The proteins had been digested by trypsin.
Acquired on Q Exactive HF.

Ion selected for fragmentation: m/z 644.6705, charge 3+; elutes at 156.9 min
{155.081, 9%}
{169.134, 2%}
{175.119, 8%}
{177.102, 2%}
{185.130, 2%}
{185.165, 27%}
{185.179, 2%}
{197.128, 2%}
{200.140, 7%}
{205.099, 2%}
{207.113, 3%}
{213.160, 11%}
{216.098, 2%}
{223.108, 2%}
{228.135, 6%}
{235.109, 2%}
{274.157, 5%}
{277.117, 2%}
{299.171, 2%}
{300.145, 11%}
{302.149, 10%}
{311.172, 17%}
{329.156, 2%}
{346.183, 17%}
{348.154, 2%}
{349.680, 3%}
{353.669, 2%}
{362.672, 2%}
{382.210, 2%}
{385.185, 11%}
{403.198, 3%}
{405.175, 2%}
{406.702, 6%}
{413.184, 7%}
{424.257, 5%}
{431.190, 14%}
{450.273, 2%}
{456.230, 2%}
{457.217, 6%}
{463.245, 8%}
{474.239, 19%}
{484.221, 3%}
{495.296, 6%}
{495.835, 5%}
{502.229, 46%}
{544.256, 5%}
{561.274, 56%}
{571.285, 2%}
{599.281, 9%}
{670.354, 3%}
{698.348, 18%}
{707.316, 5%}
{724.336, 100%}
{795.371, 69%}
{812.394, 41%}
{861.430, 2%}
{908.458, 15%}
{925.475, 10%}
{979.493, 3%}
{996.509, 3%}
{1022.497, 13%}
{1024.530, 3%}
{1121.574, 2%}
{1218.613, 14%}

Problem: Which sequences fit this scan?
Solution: LVPGFEAPVNLAYSQGNR - 0.99

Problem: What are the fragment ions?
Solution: 155.081 (int(PG)) | 169.134 (int(VP-28)) | 175.119 (y1) | 177.102 (int(GF-28)) | 185.130 (int(LA)) | 185.165 (a2) | 197.128 (int(VP)) | 200.140 (int(NL-28)) | 205.099 (int(GF)) | 207.113 (int(AY-28)) | 213.160 (b2) | 216.098 (int(SQ)) | 228.135 (int(NL)) | 235.109 (int(AY)) | 277.117 (int(FE)) | 299.171 (int(NLA)) | 302.149 (int(PGF)) | 311.172 (int(PVN)) | 329.156 (y3-17) | 346.183 (y3) | 348.154 (int(FEA)) | 353.669 (y6-18(2+)) | 362.672 (y6(2+)) | 382.210 (int(APVN)) | 405.175 (int(GFEA)) | 424.257 (int(PVNL)) | 431.190 (int(PGFE)) | 456.230 (y4-18) | 457.217 (y4-17) | 474.239 (y4) | 502.229 (int(PGFEA)) | 561.274 (y5) | 599.281 (int(PGFEAP)) | 707.316 (y6-17) | 724.336 (y6) | 795.371 (y7) | 908.458 (y8) | 1022.497 (y9) | 1024.530 (b10) | 1121.574 (y10) | 1218.613 (y11)